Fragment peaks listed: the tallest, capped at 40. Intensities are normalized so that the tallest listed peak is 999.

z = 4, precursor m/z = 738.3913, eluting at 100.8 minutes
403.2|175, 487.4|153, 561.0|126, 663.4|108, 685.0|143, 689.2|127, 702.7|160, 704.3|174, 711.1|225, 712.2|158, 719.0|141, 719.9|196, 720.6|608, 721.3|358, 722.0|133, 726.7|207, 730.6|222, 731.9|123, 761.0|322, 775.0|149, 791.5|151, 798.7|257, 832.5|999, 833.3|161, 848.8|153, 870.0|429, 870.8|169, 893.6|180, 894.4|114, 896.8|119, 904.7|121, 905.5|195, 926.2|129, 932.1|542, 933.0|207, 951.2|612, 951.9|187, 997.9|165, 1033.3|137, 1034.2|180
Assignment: SRIQVRLGEHNIDVLEGNEQFINAAK
Conf.: 60%
Could also be: none found
Observed mass: 2949.536 Da
Assigned peaks: 403.2 = y4, 663.4 = y6, 791.5 = y7, 702.7 = b12++, 893.6 = b8-NH3

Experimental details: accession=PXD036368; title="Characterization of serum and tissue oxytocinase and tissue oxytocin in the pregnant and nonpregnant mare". Sample: Equus caballus. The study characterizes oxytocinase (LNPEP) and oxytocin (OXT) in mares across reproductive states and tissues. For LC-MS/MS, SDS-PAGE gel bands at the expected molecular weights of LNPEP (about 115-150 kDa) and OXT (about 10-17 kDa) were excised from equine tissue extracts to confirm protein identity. Proteins were proteolysed with trypsin. Spectra were acquired on Orbitrap Fusion. MS2 resolution: low (0.5 m/z tolerance).